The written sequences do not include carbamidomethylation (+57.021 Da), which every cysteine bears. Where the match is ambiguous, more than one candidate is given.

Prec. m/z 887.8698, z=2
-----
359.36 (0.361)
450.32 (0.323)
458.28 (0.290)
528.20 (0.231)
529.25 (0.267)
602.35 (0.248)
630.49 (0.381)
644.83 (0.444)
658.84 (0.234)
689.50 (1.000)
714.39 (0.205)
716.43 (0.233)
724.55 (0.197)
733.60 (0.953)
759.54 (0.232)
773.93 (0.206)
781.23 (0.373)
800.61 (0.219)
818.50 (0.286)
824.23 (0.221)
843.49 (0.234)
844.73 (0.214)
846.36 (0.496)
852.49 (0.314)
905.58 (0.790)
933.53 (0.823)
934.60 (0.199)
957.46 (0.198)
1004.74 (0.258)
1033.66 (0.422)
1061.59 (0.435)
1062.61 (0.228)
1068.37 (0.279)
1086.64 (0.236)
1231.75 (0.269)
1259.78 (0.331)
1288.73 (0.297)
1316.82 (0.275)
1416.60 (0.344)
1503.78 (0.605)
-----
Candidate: (+27.99)-EAEEGPTGASESQDSPR
Est. probability: 50%
Also possible: EAEEGPTGAS(+27.99)ESQDSPR, 35%; EAEEGPT(+27.99)GASESQDSPR, 5%
The doubt is over which residue is modified.
Protein match: SH3 and PX domain-containing protein 2A (SH3PXD2A, Q5TCZ1)
Protein's organism: Homo sapiens
Interpreted peaks for the leading candidate: 359.36 = y3, 602.35 = y5, 644.83 = y13 2+, 689.50 = y6, 714.39 = a7, 724.55 = b7-H2O, 773.93 = y15 2+, 800.61 = y7-H2O or y16-H2O 2+, 818.50 = y7, 852.49 = b9-H2O, 905.58 = y8, 957.46 = b10, 1033.66 = y10, 1086.64 = b11, 1231.75 = y12, 1288.73 = y13, 1416.60 = b14, 1503.78 = b15

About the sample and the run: The biological material was derived from Homo sapiens. Sample details: strain: MDA-MB-231; material: cells; extract: avidin pulldown of biotinylated proteins. The proteins had been digested by trypsin. The experiment used LTQ Orbitrap Velos as its mass spectrometer. MS2 resolution: low (0.5 m/z tolerance).